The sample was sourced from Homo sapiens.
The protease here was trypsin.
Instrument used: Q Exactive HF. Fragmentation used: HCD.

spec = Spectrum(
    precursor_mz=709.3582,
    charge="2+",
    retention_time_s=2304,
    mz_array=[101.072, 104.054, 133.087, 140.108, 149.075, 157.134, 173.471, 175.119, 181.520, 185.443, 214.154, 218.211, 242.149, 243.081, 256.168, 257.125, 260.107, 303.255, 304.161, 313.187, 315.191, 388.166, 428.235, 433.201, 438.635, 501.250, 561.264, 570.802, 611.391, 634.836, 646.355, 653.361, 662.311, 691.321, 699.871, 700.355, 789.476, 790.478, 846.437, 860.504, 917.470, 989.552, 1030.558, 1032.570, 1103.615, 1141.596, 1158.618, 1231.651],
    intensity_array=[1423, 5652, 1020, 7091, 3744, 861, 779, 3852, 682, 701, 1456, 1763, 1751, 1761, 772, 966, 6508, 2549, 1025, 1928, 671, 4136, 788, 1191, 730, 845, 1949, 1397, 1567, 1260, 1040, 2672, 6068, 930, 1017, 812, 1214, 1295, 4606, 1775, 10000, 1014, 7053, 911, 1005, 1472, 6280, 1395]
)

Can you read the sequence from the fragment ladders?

The precursor, m/z 709.3582 with charge state 2+, has neutral mass 1416.702 Da.

y ions read from the C-terminal end; the starting point is water plus a proton (19.018):
y1 175.119: +156.101 = R
y2 304.161: +129.042 = E
y3 433.201: +129.040 = E
y4 561.264: +128.063 = Q
y5 662.311: +101.047 = T
y? 846.437: +184.126 = a gap consistent with A + L/I
y? 917.470: +71.033 = A
y? 1030.558: +113.088 = L/I
y? 1158.618: +128.060 = Q
Subtracting the last y ion from MH+: 259.09 = a gap consistent with C + R, or M + Q

b fragments, read from the N-terminus, starting with one proton (1.007):
b2 260.107: +259.100 = a gap consistent with C + R, or M + Q
b3 388.166: +128.059 = Q
b4 501.250: +113.084 = L/I

Reading, N- to C-terminus: [259.100 Da]QLA[184.126 Da]TQEER (unresolved stretches are given as masses). Any L could be I.

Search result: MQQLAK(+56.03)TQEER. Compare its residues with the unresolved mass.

MQ weighs 259.099, for the gap of 259.100.
K(+56.03) weighs 184.121, for the gap of 184.126.
The peptide's calculated mass is 1416.703 Da.

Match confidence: fairly high, 90%
Marked peaks: immonium Q = 101.072; immonium M = 104.054; y1 = 175.119; internal QL-CO = 214.154; internal QL = 242.149; b2-NH3 = 243.081; internal AK(+56.03) = 256.168; internal QQ = 257.125; b2 = 260.107; y2 = 304.161; internal QLA = 313.187; b3 = 388.166; y3 = 433.201; b4 = 501.250; y4 = 561.264; y9-H2O^2+ = 570.802; y10-H2O^2+ = 634.836; y5 = 662.311; precursor-H2O^2+ = 700.355; y6 = 846.437; y7 = 917.470; y8 = 1030.558; y9-NH3 = 1141.596; y9 = 1158.618